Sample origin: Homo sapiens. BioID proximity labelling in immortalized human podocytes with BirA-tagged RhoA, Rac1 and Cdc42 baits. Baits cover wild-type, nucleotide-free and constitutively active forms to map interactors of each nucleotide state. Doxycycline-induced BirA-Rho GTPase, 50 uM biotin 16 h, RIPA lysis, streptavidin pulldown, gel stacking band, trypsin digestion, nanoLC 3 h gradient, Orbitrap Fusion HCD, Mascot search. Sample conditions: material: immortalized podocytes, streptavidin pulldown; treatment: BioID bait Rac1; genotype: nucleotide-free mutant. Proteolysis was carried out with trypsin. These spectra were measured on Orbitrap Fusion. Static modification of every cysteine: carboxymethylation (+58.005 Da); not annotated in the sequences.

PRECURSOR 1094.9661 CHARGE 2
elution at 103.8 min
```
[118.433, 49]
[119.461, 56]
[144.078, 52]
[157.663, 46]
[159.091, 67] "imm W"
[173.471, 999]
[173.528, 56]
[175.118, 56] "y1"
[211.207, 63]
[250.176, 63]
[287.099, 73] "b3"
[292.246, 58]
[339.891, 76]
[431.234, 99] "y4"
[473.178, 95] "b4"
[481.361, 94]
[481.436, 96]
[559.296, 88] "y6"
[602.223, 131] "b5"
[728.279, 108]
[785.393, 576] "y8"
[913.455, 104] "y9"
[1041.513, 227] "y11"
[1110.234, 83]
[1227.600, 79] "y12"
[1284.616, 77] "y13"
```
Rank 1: [Formyl]-SGNWESSEGWGAQPEGAGAQR (confidence 80%); alternatively S[Formyl]GNWESSEGWGAQPEGAGAQR (confidence 5%)
Same sequence; the site is what is uncertain.
Species: Homo sapiens
Neutral mass: 2187.918 Da